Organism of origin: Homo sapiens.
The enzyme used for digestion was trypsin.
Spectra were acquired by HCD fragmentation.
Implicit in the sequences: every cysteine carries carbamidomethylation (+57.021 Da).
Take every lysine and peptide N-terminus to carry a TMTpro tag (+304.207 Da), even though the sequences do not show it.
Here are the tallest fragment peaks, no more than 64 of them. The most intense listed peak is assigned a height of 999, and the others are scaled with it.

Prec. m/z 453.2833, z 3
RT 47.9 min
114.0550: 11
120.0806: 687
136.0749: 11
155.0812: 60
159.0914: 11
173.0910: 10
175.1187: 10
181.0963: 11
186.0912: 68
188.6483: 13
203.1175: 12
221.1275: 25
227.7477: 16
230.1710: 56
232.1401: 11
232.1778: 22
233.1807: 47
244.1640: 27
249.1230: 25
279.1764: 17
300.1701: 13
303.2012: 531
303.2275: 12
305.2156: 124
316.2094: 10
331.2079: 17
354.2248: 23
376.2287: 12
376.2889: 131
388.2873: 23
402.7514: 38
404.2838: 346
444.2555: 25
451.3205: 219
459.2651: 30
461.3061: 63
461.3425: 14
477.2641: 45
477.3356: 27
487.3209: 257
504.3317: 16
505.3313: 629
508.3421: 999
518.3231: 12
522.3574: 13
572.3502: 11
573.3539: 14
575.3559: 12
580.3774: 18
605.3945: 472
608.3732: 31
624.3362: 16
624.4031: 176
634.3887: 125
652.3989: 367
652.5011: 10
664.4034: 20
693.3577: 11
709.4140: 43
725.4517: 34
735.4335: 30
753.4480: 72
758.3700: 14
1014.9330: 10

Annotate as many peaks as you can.
120.0806: immonium F | 155.0812: internal PG | 221.1275: internal TF-CO | 249.1230: internal TF | 303.2012: y_3^2 | 305.2156: whole tag | 376.2889: a_1 | 404.2838: b_1 | 451.3205: y_1 | 477.3356: a_2 | 487.3209: b_2-H2O | 505.3313: b_2 | 508.3421: y_2 | 605.3945: y_3 | 624.4031: a_3 | 634.3887: b_3-H2O | 652.3989: b_3 | 725.4517: a_4 | 735.4335: b_4-H2O | 753.4480: b_4

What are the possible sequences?
- VTFTPGK: 0.98

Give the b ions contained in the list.
b1, b2, b3 and b4.